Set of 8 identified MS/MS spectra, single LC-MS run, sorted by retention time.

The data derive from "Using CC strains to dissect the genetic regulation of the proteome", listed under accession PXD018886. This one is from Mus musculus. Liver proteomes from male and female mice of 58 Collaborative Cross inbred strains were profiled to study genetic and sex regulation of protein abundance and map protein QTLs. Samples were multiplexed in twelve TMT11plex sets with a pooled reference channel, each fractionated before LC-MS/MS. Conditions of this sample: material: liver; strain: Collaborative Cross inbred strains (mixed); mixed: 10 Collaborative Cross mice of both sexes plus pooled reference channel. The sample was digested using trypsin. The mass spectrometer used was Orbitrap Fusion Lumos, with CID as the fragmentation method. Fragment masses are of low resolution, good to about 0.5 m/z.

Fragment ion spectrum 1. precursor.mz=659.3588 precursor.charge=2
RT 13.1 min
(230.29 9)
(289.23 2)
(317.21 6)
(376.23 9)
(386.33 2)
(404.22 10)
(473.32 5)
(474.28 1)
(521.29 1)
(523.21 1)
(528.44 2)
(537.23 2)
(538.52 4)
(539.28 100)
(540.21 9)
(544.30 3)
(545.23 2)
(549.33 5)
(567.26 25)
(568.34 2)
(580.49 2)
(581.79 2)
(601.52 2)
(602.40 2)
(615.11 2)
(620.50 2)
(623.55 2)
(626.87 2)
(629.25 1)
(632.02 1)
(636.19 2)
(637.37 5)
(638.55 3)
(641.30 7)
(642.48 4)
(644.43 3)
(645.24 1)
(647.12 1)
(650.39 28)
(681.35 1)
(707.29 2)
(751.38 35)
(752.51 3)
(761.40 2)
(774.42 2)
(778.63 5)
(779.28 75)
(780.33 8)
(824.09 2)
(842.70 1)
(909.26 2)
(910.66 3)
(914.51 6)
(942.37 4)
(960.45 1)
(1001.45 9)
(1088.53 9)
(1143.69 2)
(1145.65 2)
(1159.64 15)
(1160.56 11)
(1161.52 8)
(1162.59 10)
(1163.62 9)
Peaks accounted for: {"751.38": "y(4)", "1001.45": "y(6) +SY", "317.21": "b(1) +(+229.16)-S", "404.22": "b(2) +S", "567.26": "b(3) +Y", "779.28": "b(5) +PD", "942.37": "b(6) +Y", "637.37": "y(3)-NH3", "386.33": "b(2)-H2O", "549.33": "b(3)-H2O", "376.23": "y(1) or a(2)", "539.28": "y(2) or a(3)", "650.39": "parent-H2O++", "568.34": "b(3) M+1", "752.51": "y(4) M+1", "780.33": "b(5) M+1"}
Likeliest peptide: (+229.16)-SSYPDYK(+229.16) (0.95)
Calculated mass: 1316.7018 Da
Mass error: +0.9 ppm
Bond coverage: 5 of 6
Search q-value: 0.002

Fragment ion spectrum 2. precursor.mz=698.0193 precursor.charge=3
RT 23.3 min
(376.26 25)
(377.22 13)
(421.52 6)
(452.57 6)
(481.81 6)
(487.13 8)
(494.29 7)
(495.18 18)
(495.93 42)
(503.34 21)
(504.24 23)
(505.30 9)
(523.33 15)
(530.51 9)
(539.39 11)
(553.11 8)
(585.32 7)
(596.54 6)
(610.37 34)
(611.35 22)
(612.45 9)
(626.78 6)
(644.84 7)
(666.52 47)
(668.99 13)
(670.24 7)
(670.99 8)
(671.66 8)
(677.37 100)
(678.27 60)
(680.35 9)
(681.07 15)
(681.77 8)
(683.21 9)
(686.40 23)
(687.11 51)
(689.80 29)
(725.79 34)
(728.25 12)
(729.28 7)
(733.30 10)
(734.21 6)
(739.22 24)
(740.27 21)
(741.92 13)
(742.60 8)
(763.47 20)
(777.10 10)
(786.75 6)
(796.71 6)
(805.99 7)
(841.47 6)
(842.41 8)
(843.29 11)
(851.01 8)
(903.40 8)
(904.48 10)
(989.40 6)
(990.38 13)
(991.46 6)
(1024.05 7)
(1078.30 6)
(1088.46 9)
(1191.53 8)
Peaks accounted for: {"376.26": "y(1) +K(+229.16)", "523.33": "y(2) +M(+15.99)", "610.37": "y(3) +S", "683.21": "y(9)++", "503.34": "b(3) +(+229.16)-TAT", "842.41": "b(6) +PQN", "989.40": "b(7) +F", "495.18": "b(7)++", "677.37": "b(10)++ +SNY", "741.92": "b(11)++ +E"}
Likeliest peptide: (+229.16)-TATPQNFSNYESM(+15.99)K(+229.16) (0.90)
Calculated mass: 2091.0349 Da
Mass error: +0.6 ppm
Bond coverage: 8 of 13
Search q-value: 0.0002

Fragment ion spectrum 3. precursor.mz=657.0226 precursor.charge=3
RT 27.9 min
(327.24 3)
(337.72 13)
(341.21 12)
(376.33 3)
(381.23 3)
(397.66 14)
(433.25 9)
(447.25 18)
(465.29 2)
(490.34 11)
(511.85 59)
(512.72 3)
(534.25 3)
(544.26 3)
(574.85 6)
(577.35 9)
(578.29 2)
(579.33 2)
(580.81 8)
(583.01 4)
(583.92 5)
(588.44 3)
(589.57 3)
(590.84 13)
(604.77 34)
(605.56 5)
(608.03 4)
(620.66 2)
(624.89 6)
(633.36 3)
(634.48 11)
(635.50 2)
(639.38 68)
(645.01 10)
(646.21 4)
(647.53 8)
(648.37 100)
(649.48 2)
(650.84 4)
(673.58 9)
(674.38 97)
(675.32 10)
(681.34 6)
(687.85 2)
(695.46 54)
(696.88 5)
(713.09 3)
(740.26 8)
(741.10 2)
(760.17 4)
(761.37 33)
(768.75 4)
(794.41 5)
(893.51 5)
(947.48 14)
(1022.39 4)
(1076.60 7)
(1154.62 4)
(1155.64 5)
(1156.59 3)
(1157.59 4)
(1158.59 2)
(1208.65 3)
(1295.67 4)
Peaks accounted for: {"376.33": "y(1) +K(+229.16)", "433.25": "y(2) +G", "490.34": "y(3) +G", "577.35": "y(4) +S", "674.38": "y(5) +P", "337.72": "y(5)++", "761.37": "y(6) +S", "381.23": "y(6)++", "947.48": "y(7) +W", "1076.60": "y(8) +E", "588.44": "y(9)++ +V", "645.01": "y(10)++ +I", "544.26": "b(3) +(+229.16)-ENA", "681.34": "b(4) +H", "341.21": "b(4)++", "794.41": "b(5) +I", "397.66": "b(5)++", "893.51": "b(6) +V", "447.25": "b(6)++", "511.85": "b(7)++ +E", "1208.65": "b(8) +W", "604.77": "b(8)++", "1295.67": "b(9) +S", "648.37": "b(9)++", "696.88": "b(10)++ +P", "740.26": "b(11)++ +S", "1157.59": "y(9)-H2O", "639.38": "b(9)-H2O++", "578.29": "y(4) M+1", "675.32": "y(5) M+1"}
Likeliest peptide: (+229.16)-ENAHIVEWSPSGGK(+229.16) (0.99)
Calculated mass: 1968.0471 Da
Mass error: -0.6 ppm
Bond coverage: 11 of 13
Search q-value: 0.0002

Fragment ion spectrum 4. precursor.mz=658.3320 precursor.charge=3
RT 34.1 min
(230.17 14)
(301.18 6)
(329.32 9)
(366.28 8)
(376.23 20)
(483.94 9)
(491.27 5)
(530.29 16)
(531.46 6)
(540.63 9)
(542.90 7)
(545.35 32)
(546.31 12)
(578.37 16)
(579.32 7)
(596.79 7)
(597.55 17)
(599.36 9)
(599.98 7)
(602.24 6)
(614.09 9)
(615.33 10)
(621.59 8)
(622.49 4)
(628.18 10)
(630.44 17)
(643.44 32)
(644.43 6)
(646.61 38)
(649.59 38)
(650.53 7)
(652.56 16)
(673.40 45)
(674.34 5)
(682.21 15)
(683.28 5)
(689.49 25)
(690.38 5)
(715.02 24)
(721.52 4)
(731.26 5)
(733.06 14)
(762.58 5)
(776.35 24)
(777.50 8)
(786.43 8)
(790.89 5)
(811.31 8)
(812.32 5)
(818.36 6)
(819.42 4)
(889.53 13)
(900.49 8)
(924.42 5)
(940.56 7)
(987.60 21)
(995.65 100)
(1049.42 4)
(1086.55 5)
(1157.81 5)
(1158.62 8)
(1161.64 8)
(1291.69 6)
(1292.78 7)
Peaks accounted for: {"545.35": "y(5)", "682.21": "y(6) +H", "811.31": "y(7) +E", "924.42": "y(8) +L", "542.90": "y(9)++ +C(+57.02)", "599.36": "y(10)++ +I", "776.35": "b(5)", "889.53": "b(6) +I", "1049.42": "b(7) +C(+57.02)", "1291.69": "b(9) +LE", "646.61": "b(9)++", "715.02": "b(10)++ +H", "643.44": "b(4)-H2O", "652.56": "parent-H2O+++", "546.31": "y(5) M+1", "644.43": "b(4)-H2O M+1", "683.28": "y(6) M+1", "777.50": "b(5) M+1"}
Likeliest peptide: (+229.16)-LASC(+57.02)DIC(+57.02)LEHPSVSR (0.90)
Calculated mass: 1971.9709 Da
Mass error: +1.6 ppm
Bond coverage: 6 of 14
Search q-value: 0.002

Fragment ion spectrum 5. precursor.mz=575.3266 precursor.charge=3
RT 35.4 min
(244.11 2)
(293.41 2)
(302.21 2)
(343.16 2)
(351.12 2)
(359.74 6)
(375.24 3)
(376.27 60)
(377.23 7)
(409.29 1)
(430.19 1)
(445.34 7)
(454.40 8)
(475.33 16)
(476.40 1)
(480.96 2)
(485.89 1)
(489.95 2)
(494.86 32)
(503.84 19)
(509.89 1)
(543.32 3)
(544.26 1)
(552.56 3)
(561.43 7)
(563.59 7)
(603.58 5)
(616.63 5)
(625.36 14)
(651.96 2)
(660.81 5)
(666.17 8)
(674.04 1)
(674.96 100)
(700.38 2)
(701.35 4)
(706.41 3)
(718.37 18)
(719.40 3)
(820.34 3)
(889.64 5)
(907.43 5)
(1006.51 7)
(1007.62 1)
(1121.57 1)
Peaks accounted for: {"376.27": "y(1) +K(+229.16)", "475.33": "y(2) +V", "302.21": "y(3)++ +Q", "718.37": "y(4) +D", "359.74": "y(4)++", "430.19": "b(2) +(+229.16)-AE", "543.32": "b(3) +I", "706.41": "b(4) +Y", "820.34": "b(5) +N", "907.43": "b(6) +S", "454.40": "b(6)++", "1006.51": "b(7) +V", "503.84": "b(7)++", "1121.57": "b(8) +D", "561.43": "b(8)++", "625.36": "b(9)++ +Q", "674.96": "b(10)++ +V", "701.35": "y(4)-NH3", "445.34": "b(6)-H2O++", "494.86": "b(7)-H2O++", "377.23": "y(1) M+1", "476.40": "y(2) M+1", "544.26": "b(3) M+1", "719.40": "y(4) M+1", "1007.62": "b(7) M+1"}
Likeliest peptide: (+229.16)-AEIYNSVDQVK(+229.16) (0.99)
Calculated mass: 1722.9558 Da
Mass error: +1.3 ppm
Bond coverage: 9 of 10
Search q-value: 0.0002

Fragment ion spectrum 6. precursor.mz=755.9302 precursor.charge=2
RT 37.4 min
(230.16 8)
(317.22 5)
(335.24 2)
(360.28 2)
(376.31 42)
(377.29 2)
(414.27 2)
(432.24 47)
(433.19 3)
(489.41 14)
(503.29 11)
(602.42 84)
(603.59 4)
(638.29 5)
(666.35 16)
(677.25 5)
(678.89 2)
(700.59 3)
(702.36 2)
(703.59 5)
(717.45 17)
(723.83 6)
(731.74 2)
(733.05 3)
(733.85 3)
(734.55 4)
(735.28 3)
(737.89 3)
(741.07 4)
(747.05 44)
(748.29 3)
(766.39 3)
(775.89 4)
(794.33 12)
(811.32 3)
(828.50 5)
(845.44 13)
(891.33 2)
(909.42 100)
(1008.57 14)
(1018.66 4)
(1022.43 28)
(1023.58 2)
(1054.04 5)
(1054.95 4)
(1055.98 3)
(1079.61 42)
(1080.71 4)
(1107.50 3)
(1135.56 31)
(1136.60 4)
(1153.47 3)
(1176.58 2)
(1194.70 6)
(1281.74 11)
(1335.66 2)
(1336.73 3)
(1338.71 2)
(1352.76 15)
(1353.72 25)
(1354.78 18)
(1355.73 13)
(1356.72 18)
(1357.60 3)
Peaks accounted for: {"376.31": "y(1) +K(+229.16)", "489.41": "y(2) +I", "602.42": "y(3) +L", "717.45": "y(4) +D", "845.44": "y(5) +Q", "1008.57": "y(6) +Y", "1079.61": "y(7) +A", "1194.70": "y(8) +D", "317.22": "b(1) +(+229.16)-S", "432.24": "b(2) +D", "503.29": "b(3) +A", "666.35": "b(4) +Y", "794.33": "b(5) +Q", "909.42": "b(6) +D", "1022.43": "b(7) +L", "1135.56": "b(8) +I", "828.50": "y(5)-NH3", "1176.58": "y(8)-H2O", "891.33": "b(6)-H2O", "638.29": "a(4)", "766.39": "a(5)", "747.05": "parent-H2O++", "377.29": "y(1) M+1", "433.19": "b(2) M+1", "603.59": "y(3) M+1", "1023.58": "b(7) M+1", "1080.71": "y(7) M+1", "1136.60": "b(8) M+1"}
Likeliest peptide: (+229.16)-SDAYQDLIK(+229.16) (0.99)
Calculated mass: 1509.8445 Da
Mass error: +0.9 ppm
Bond coverage: 8 of 8
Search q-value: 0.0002

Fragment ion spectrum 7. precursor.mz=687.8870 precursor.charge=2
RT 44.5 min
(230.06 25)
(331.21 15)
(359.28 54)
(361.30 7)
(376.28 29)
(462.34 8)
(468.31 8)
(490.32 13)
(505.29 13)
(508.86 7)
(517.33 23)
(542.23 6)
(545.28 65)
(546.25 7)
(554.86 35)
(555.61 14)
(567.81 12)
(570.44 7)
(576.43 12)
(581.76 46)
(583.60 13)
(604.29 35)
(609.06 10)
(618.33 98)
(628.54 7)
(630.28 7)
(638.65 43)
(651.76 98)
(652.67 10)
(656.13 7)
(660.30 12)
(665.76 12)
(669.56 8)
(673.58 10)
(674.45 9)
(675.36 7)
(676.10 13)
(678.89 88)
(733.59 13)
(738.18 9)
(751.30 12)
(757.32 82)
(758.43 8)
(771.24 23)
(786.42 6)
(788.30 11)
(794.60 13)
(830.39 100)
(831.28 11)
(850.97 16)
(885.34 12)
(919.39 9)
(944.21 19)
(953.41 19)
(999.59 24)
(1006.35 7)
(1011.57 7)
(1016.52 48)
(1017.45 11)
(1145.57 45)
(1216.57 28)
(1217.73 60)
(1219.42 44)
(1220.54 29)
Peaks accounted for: {"376.28": "y(1) +K(+229.16)", "505.29": "y(2) +E", "618.33": "y(3) +L", "830.39": "y(5) +PD", "1016.52": "y(6) +W", "508.86": "y(6)++", "359.28": "b(1) +(+229.16)-E", "545.28": "b(2) +W", "757.32": "b(4) +PD", "331.21": "a(1)", "517.33": "a(2)", "999.59": "b(6) or y(6)-NH3", "678.89": "parent-H2O++", "546.25": "b(2) M+1", "758.43": "b(4) M+1", "831.28": "y(5) M+1", "1017.45": "y(6) M+1"}
Likeliest peptide: (+229.16)-EWPDLEK(+229.16) (0.99)
Calculated mass: 1373.7597 Da
Mass error: -0.2 ppm
Bond coverage: 5 of 6
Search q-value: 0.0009

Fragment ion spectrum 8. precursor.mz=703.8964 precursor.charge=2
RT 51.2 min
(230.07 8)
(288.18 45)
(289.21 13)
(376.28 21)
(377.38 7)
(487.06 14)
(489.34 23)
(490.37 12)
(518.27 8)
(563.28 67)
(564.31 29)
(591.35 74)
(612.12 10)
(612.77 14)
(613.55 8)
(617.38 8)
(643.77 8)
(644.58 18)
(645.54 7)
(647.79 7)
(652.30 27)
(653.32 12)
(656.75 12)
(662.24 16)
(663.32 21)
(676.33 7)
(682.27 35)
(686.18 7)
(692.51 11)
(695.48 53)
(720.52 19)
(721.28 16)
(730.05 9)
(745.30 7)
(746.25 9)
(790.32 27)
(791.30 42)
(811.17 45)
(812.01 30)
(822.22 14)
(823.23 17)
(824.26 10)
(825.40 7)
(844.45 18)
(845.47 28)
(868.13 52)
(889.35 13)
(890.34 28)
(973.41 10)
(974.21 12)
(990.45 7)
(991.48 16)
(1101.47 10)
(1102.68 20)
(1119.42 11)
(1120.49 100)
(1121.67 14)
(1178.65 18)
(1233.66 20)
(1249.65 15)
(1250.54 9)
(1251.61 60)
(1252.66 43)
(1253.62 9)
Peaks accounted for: {"288.18": "y(2) +LR", "518.27": "y(4) +TE", "617.38": "y(5) +V", "745.30": "y(6) +Q", "844.45": "y(7) +V", "973.41": "y(8) +E", "1120.49": "y(9) +F", "563.28": "b(3) +(+229.16)-GFE", "662.24": "b(4) +V", "790.32": "b(5) +Q", "889.35": "b(6) +V", "990.45": "b(7) +T", "1119.42": "b(8) +E", "1101.47": "b(8)-H2O", "564.31": "b(3) M+1", "1121.67": "y(9) M+1"}
Likeliest peptide: (+229.16)-GFEVQVTELR (0.99)
Calculated mass: 1405.7768 Da
Mass error: +1.0 ppm
Bond coverage: 8 of 9
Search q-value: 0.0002